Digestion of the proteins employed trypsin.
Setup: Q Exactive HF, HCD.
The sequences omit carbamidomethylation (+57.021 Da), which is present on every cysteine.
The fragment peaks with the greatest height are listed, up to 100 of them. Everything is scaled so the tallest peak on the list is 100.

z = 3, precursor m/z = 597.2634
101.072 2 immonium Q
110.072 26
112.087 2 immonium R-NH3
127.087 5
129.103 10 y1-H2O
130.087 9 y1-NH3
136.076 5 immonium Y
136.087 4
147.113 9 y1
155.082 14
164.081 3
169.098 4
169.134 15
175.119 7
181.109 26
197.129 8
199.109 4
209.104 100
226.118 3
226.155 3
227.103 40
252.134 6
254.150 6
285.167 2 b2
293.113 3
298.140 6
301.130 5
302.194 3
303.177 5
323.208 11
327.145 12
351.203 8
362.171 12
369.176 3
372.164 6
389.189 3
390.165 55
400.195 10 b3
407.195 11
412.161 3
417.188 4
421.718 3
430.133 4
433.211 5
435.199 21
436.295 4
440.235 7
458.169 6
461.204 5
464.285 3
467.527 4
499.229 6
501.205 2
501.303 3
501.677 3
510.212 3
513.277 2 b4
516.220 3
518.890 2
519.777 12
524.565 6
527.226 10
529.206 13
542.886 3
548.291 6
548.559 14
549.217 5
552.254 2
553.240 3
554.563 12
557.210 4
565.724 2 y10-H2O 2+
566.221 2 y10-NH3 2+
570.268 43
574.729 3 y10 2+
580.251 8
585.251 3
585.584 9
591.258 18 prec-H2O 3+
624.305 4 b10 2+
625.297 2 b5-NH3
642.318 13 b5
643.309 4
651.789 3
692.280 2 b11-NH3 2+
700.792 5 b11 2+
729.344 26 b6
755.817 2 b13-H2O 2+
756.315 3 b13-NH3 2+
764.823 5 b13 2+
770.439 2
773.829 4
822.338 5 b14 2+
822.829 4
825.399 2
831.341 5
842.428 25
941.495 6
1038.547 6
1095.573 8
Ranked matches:
1. RQDIESNLQYDAGDK and a potassium ion in place of a proton (+37.956 Da), position not fixed by the fragments, 35%